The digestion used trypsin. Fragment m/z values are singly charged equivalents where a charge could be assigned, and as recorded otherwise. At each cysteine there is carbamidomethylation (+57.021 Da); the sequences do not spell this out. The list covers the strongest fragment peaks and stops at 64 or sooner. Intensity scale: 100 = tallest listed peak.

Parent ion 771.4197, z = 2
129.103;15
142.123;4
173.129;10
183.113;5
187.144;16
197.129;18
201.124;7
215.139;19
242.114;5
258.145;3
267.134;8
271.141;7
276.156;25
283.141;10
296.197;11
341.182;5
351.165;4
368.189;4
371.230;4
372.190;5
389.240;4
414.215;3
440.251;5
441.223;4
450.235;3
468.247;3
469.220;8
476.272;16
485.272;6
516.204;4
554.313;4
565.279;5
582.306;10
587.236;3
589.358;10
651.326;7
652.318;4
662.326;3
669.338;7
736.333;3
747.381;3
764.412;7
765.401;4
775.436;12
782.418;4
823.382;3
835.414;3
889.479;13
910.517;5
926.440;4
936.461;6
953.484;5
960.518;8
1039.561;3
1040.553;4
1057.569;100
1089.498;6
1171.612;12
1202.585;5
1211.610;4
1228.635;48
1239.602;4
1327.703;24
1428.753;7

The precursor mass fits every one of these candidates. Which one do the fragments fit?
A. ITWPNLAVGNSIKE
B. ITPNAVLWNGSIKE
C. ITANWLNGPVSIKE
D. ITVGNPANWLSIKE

ITVGNPANWLSIKE, listed as D. b and y ions matched to peaks: 6 for A, 6 for B, 6 for C and 16 for D.

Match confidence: very high
Matched peaks: y9 1057.569, y11 1228.635, y2 276.156, y12 1327.703, b2 215.139, b2-H2O 197.129, y4 476.272, a2 187.144, y7 889.479, y10 1171.612, y6 775.436, b3-H2O 296.197, internal TV-CO 173.129, y5 589.358, internal PANWL 582.306, internal NPA 283.141, internal PANW 469.220, y8 960.518, internal TV 201.124, internal VGN 271.141, internal PANWLS 669.338, y13 1428.753, b9-NH3 936.461, b5 485.272, internal TVGN 372.190, b9 953.484, internal TV-H2O 183.113, b4 371.230, y3 389.240, y11-NH3 1211.610, y2-H2O 258.145, b5-NH3 468.247, internal NWL 414.215, y9-H2O 1039.561